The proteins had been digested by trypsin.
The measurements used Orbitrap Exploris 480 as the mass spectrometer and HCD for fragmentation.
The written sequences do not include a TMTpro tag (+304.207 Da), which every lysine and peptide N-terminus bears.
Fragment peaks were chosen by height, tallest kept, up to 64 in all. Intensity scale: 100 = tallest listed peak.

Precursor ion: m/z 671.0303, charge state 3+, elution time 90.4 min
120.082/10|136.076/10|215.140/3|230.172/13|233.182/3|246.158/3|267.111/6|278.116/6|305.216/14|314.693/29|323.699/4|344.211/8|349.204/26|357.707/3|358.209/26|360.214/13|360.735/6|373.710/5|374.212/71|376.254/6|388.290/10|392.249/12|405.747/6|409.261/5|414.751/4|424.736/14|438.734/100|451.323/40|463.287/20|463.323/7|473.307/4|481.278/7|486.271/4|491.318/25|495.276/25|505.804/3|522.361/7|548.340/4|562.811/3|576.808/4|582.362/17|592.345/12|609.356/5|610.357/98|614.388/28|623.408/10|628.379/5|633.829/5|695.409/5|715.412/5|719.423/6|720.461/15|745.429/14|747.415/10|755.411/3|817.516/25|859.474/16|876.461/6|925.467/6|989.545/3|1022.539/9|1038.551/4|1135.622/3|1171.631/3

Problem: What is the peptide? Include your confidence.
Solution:
* ASFHELYNMYK | 0.99

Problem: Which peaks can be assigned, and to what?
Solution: immonium F 120.082; immonium Y 136.076; int HE 267.111; int YN 278.116; intact tag 305.216; b4++ 374.212; b1 376.254; b5++ 438.734; y1 451.323; b2 463.287; b6-H2O++ 486.271; b6++ 495.276; b7++ 576.808; a3 582.362; b3-H2O 592.345; b3 610.357; y2 614.388; b8++ 633.829; a4 719.423; y3 745.429; b4 747.415; y4 859.474; b5 876.461; b6 989.545; y5 1022.539; y6 1135.622

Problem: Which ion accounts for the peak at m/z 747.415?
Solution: The signal at m/z 747.415 is annotated b4: the first 4 residues (ASFH), charge 1+.

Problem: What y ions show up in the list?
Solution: y1, y2, y3, y4, y5 and y6.